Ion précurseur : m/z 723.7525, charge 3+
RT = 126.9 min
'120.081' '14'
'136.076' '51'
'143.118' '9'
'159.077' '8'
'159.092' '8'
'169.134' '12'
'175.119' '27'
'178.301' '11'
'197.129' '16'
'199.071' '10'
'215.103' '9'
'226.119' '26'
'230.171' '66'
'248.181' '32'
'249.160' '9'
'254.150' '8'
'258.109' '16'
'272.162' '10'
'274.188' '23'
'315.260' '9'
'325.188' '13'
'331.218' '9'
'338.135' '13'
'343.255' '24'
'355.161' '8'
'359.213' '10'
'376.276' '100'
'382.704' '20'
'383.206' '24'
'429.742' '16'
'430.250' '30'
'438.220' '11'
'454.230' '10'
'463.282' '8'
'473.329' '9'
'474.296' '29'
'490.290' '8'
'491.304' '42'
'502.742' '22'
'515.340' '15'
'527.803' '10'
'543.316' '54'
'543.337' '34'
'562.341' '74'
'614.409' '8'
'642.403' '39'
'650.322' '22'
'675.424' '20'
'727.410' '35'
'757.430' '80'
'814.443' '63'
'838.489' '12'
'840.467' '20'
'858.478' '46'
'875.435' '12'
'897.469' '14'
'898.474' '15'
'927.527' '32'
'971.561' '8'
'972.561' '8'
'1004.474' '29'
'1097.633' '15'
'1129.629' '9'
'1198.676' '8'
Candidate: [+229.1629]-EALVDTLTGILSPVQEVR - 99%
PTMs: a TMT 6/10/11-plex tag on the N-terminus
Chemical formula: C93[13C]4H166N23[15N]O31
Precursor error: +4.7 ppm
Intensity explained: 43%
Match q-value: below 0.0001
Protein: Importin-9 (Ipo9, Q91YE6)
Taxon: Mus musculus
Measured neutral mass: 2168.236 Da
Residues the ladder does not order: P13-E16
Peak annotations: 175.119 is y_1, 230.171 is tag ion, 254.150 is int(LTG-H2O), 272.162 is int(LTG), 274.188 is y_2, 325.188 is int(PVQ), 331.218 is a_1, 359.213 is b_1, 430.250 is b_2, 454.230 is int(PVQE), 515.340 is a_3, 543.337 is b_3, 614.409 is a_4, 642.403 is b_4, 727.410 is y_6, 757.430 is b_5, 814.443 is y_7, 840.467 is b_6-H2O, 858.478 is b_6, 927.527 is y_8, 971.561 is b_7, 972.561 is b_7 isotope, 1097.633 is y_10, 1129.629 is b_9, 1198.676 is y_11
Probable second peptide in the scan: [+229.1629]-LM[+15.9949]C[+57.0215]PQEIVDYIADK[+229.1629]/3 at m/z 723.72, with 376.276 is y_1, 490.290 is b_2, 491.304 is y_2, 562.341 is y_3, 650.322 is b_3, 675.424 is y_4, 838.489 is y_5, 875.435 is b_5, 1004.474 is b_6

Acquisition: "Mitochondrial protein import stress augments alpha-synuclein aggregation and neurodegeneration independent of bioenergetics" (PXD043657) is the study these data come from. The origin of the sample is Mus musculus. The protease used was trypsin. Instrument: Orbitrap Fusion Lumos.